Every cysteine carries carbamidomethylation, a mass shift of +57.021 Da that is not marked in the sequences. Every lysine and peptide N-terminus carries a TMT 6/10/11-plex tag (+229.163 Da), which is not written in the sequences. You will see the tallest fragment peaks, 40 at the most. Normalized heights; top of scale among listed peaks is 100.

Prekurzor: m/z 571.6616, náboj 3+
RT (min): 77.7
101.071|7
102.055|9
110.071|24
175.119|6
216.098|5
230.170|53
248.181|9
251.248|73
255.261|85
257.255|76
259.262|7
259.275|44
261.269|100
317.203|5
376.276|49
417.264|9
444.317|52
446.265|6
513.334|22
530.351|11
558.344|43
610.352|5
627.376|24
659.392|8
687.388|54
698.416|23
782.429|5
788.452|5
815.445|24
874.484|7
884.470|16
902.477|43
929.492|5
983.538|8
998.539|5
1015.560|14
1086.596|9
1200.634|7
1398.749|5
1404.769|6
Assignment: SQLEQSLANHK, confident
PTMs: only the fixed ones; Molecular formula: C68[13C]8H127N19[15N]2O23; Theoretical neutral mass: 1711.9623 Da; Mass error: +0.4 ppm; Explained intensity: 49%; Backbone bonds with an ion: 9 of 10; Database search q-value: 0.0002; Protein: Epidermal growth factor receptor kinase substrate 8 (MGAL_10B049922, A0A8B6GL66); Taxon: Mytilus galloprovincialis; Neutral mass: 1711.963 Da
Peak annotations:
101.071|7 immonium Q
102.055|9 immonium E
110.071|24 immonium H
175.119|6 ?
216.098|5 int. QS
230.170|53 cleaved tag
248.181|9 ?
251.248|73 ?
255.261|85 ?
257.255|76 ?
259.262|7 ?
259.275|44 ?
261.269|100 ?
317.203|5 b1
376.276|49 y1
417.264|9 a2
444.317|52 ?
446.265|6 ?
513.334|22 y2
530.351|11 a3
558.344|43 b3
610.352|5 y3-17
627.376|24 y3
659.392|8 a4
687.388|54 b4
698.416|23 y4
782.429|5 ?
788.452|5 ?
815.445|24 b5
874.484|7 a6
884.470|16 b6-18
902.477|43 b6
929.492|5 ?
983.538|8 ?
998.539|5 b7-17
1015.560|14 b7
1086.596|9 b8
1200.634|7 b9
1398.749|5 ?
1404.769|6 ?

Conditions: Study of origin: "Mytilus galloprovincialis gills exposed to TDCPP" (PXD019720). Source species: Mytilus galloprovincialis. Sample conditions: run type: fraction series; material: gills; mixed conditions: control, solvent control (acetone) and TDCPP 10 µg/L at 7 and 28 days; extract: high pH reversed-phase peptide fraction; fraction: fraction 7. The protease here was trypsin. Recorded on LTQ Orbitrap Elite.